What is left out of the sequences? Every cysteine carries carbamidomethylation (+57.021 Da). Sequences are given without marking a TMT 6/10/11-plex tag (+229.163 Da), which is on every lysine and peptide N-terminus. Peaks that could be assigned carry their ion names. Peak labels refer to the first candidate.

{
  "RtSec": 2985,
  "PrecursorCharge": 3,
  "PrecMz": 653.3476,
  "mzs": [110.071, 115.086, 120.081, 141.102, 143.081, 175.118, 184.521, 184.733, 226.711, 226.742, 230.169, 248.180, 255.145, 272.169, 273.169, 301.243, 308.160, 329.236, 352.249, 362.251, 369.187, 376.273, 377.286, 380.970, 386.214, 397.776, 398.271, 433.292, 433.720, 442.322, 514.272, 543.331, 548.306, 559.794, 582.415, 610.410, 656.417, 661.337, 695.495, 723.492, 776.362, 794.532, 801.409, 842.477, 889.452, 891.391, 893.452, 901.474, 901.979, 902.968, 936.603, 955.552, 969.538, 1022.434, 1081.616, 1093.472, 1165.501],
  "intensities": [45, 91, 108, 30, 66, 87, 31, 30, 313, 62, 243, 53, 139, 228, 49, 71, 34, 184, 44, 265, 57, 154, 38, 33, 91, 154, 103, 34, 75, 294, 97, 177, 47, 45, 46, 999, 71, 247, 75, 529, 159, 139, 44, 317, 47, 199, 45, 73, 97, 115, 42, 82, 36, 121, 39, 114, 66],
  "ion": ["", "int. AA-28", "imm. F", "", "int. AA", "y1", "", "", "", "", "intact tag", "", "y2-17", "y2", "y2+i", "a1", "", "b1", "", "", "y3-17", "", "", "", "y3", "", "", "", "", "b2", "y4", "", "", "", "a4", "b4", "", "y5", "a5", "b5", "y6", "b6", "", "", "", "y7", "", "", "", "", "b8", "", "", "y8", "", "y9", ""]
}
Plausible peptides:
#1 VLPALAAAMDDFQNPR (prob. 99%)
Mods: only the fixed ones
Mass error: -4.3 ppm
Share of listed intensity explained: 62%
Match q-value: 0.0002
Observed mass: 1957.021 Da

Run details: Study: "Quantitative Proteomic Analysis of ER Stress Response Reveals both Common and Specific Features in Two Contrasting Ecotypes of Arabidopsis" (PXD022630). Sample source (organism): Arabidopsis thaliana. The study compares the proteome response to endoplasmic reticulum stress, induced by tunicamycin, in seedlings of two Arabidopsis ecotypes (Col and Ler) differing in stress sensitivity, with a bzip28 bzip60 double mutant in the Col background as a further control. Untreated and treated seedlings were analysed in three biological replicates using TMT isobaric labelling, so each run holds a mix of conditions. Sample conditions: material: whole seedlings. Proteins were proteolysed with trypsin. The spectra come from Q Exactive, and fragmentation was by HCD.